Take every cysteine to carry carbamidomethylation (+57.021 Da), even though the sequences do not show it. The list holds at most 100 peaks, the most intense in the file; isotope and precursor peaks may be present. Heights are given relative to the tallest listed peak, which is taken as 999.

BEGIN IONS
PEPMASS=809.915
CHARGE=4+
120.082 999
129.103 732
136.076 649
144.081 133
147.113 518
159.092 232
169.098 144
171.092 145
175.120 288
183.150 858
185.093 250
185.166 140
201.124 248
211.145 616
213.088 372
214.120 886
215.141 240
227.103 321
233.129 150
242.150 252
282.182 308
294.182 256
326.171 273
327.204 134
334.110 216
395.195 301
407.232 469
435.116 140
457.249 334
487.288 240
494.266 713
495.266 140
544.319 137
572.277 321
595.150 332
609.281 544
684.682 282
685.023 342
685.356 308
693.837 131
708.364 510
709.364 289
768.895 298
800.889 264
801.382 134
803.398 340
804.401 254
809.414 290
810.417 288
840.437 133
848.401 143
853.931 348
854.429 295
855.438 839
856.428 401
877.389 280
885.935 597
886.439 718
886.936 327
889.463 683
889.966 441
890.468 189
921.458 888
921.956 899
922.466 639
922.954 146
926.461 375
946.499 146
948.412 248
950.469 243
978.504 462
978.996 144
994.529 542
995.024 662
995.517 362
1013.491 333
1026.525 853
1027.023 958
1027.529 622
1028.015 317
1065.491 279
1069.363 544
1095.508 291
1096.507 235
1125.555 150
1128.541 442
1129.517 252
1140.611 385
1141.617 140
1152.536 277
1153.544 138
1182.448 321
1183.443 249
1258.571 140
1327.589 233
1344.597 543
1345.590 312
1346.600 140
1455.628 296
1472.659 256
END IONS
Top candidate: VNITEKPIASSPDLSVLQSEDSAFVDSPYK
Estimated confidence: 99%
Molecular formula: C143H226N34O51
Explained intensity: 34%
Bond coverage: 15 of 29
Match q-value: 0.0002
Observed mass: 3235.631 Da
Stretches of unproven order: V1-N2, T4-S11, P12-L14, S15-L17, S19-E20, P28-Y29
Labelled peaks: imm. F 120.082, y1-H2O 129.103, imm. Y 136.076, y1 147.113, b2 214.120, int(PIA) 282.182, int(PDL) 326.171, b3 327.204, y3 407.232, y4 494.266, y4 iso1 495.266, y5 609.281, y6 708.364, y6 iso1 709.364, y7 855.438, y16++ 886.439, y16++ iso1 886.936, y8 926.461, y9 1013.491, y10 1128.541, b11 1140.611, b11 iso1 1141.617, y12-NH3 1327.589, y12 1344.597, y12 iso1 1345.590, y12 iso2 1346.600, y13-NH3 1455.628, y13 1472.659

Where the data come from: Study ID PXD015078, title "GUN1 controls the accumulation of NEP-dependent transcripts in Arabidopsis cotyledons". The analysed material came from Arabidopsis thaliana. Sample conditions: strain: Col-0; genotype: wild type; material: seedlings (cotyledons); treatment: none (no lincomycin); time: 6 days after sowing; extract: soluble protein fraction. Digestion: trypsin. Run on Q Exactive.